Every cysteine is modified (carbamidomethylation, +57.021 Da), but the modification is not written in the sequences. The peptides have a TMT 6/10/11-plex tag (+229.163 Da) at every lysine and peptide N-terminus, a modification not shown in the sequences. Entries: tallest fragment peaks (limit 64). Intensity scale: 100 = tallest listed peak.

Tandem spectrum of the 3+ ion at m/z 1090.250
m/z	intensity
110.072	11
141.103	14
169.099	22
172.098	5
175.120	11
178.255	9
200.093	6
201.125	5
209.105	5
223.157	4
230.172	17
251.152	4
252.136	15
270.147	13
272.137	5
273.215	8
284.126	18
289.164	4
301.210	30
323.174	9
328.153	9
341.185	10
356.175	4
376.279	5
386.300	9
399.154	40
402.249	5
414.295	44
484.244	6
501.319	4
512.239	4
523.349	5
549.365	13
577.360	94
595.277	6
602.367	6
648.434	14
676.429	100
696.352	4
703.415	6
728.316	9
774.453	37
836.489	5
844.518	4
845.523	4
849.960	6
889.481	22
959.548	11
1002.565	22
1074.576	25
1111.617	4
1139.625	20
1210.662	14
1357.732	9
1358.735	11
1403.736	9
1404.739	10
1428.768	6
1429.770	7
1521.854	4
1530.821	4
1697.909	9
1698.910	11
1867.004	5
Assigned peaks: 175.120 [y1]; 289.164 [y2]; 402.249 [y3]; 501.319 [y4]; 602.367 [y5]; 703.415 [y6]; 774.453 [y7]; 889.481 [y8]; 1002.565 [y9]; 1139.625 [y10]; 1210.662 [y11]; 1357.732 [y12]; 1428.768 [y13]; 1697.909 [y16]; 301.210 [b1]; 414.295 [b2]; 577.360 [b3]; 676.429 [b4]; 844.518 [b6]; 959.548 [b7]; 1074.576 [b8]; 1403.736 [b11]; 272.137 [y2-NH3]; 273.215 [a1]; 386.300 [a2]; 549.365 [a3]; 648.434 [a4]; 141.103 [internal-PA-CO]; 169.099 [internal-PA]; 201.125 [internal-TV]; 209.105 [internal-AH]; 223.157 [internal-HL-CO]; 251.152 [internal-HL]; 252.136 [internal-PAT-H2O]; 270.147 [internal-PAT]; 284.126 [internal-PAD]; 341.185 [internal-APAT]; 356.175 [internal-FAH]; 399.154 [internal-PADD]; 512.239 [internal-PADDL]; 110.072 [H immonium]; 230.172 [tag ion]; 1358.735 [y12 M+1]; 1404.739 [b11 M+1]; 1429.770 [y13 M+1]; 1698.910 [y16 M+1]
Proposed peptides:
#1 AIYVPADDLTDPAPATAFAHLDATTVLNR - 99%
Mods: only the fixed ones
Elemental formula: C144[13C]4H231N36[15N]O46
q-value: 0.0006
Observed mass: 3267.728 Da
Residues the ladder does not order: P5-A6, L9-D11, P12-A13, P14-T16

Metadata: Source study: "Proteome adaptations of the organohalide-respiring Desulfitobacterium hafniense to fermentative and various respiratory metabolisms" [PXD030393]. Sample species: Desulfitobacterium hafniense DCB-2. The sample: strain: DCB-2; material: cells; extract: OFF-Gel peptide fraction; fraction: 01. Digestion: trypsin. Mass spectrometer: Orbitrap Fusion Lumos. Fragmentation method: HCD.